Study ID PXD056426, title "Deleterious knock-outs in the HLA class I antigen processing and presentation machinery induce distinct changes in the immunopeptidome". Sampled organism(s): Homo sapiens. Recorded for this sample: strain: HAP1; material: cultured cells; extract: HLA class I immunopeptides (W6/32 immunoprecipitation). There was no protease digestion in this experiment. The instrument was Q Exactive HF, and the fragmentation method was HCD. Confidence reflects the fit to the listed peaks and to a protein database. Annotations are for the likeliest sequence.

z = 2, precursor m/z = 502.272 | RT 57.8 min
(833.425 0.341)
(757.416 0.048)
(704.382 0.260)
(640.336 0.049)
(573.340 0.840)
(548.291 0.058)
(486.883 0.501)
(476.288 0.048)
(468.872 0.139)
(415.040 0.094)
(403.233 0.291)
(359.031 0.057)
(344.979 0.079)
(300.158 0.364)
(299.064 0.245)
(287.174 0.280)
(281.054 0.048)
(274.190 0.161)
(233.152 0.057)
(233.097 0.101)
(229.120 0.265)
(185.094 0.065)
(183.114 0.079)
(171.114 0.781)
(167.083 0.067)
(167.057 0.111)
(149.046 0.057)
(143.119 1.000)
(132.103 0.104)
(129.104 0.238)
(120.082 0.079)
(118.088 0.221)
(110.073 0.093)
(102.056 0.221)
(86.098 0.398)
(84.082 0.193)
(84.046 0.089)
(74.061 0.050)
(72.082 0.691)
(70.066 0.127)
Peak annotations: y1 +L = 132.103, y2 +T = 233.152, y4 +SR = 476.288, y5 +P = 573.340, y5 2+ = 287.174, y6 +M = 704.382, y7 +E = 833.425, b2 +AV = 171.114, b3 +E = 300.158, a2 = 143.119, internal-PS-H2O = 167.083, internal-PS = 185.094, internal-VE = 229.120, imm. P = 70.066, imm. V = 72.082, imm. T = 74.061, imm. E-H2O = 84.046, imm. L/I = 86.098, imm. E = 102.056
Shortlist:
#1 AVEMPSRTL (confidence 0.99)
Calculated monoisotopic mass: 1002.5168 Da; Share of listed intensity explained: 67%; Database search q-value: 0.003; Protein: Regulating synaptic membrane exocytosis protein 4 (RIMS4, Q9H426); Location: 51-59; Stretches of unproven order: A1-V2, S6-R7